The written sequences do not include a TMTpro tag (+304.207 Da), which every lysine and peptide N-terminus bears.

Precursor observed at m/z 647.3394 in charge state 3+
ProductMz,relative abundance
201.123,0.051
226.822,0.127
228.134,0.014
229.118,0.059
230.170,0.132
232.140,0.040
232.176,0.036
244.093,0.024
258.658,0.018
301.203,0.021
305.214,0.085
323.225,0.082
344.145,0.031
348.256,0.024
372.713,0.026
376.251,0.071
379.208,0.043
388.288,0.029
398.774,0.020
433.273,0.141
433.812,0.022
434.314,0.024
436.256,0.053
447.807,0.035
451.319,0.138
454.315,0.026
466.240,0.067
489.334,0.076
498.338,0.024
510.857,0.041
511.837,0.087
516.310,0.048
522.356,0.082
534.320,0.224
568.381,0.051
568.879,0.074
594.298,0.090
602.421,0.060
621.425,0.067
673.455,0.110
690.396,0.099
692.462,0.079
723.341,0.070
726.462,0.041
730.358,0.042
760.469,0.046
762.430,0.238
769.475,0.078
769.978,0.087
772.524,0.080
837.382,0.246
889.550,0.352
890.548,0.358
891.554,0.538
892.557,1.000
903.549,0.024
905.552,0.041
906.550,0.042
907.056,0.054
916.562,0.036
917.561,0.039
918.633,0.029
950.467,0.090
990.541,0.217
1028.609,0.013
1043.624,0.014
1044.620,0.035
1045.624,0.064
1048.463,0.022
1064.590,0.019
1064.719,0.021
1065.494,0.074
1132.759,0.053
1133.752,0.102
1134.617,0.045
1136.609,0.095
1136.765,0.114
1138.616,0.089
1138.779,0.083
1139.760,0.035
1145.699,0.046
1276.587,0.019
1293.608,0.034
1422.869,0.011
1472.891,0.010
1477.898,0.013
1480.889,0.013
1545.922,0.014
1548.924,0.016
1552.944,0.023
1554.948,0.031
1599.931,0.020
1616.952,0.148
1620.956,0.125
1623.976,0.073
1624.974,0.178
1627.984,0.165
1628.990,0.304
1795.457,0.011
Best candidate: QTIDLDINEQSFGR
Confidence in the match: 45%
Lower-ranked matches: QTLDLDINEQSFGR (45%)
Mass alone cannot separate the I and L versions.
Observed mass: 1938.996 Da
Explained peaks (top candidate): 232.140 is y2+ | 305.214 is whole tag | 379.208 is y3+ | 433.273 is b1+ | 466.240 is y4+ | 516.310 is b2-H2O+ | 534.320 is b2+ | 594.298 is y5+ | 723.341 is y6+ | 762.430 is b4+ | 837.382 is y7+ | 950.467 is y8+ | 990.541 is b6+ | 1048.463 is y9-NH3+ | 1065.494 is y9+ | 1276.587 is y11-NH3+ | 1293.608 is y11+

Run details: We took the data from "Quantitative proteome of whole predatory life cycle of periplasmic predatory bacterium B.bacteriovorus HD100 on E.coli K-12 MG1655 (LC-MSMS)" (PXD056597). The sample was obtained from Bdellovibrio bacteriovorus HD100. Conditions of this sample: strain: HD100 and K-12 MG1655; material: cell pellet; genotype: wild type; medium: Ca/HEPES buffer. Cleavage enzyme: trypsin. For these measurements the instrument was Orbitrap Fusion Lumos.